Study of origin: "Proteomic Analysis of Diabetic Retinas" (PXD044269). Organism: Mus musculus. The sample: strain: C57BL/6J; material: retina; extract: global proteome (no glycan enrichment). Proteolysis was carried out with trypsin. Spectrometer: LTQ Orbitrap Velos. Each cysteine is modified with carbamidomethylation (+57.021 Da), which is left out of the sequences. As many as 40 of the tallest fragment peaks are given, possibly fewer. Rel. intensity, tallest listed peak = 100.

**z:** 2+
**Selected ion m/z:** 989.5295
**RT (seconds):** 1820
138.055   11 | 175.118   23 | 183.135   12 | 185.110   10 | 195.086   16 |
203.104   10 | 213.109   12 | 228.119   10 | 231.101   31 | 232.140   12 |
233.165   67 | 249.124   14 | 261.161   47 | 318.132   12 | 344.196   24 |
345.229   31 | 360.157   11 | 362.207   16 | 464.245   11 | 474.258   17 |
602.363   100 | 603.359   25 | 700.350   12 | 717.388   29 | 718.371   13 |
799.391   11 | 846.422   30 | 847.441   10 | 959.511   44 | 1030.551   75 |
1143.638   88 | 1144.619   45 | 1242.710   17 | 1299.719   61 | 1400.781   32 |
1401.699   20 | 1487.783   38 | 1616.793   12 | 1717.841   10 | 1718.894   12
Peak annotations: 175.118 y1 +R | 232.140 y2 +G | 345.229 y3 +L | 474.258 y4 +E | 602.363 y5 +K | 717.388 y6 +D | 846.422 y7 +E | 959.511 y8 +L | 1030.551 y9 +A | 1143.638 y10 +L | 1242.710 y11 +V | 1299.719 y12 +G | 1400.781 y13 +T | 1487.783 y14 +S | 261.161 b2 +LF | 362.207 b3 +T | 700.350 y6-NH3 | 344.196 b3-H2O | 1616.793 b15-NH3 | 233.165 a2 | 249.124 FT internal
Interpretation: LFTESTGVLALEDKELGR (firm, 99%)
PTMs: none | Elemental formula: C87H144N22O30 | Theoretical neutral mass: 1977.0419 Da | Precursor mass error: +1.3 ppm | Backbone bonds with an ion: 16 of 17 | Precursor neutral mass: 1977.044 Da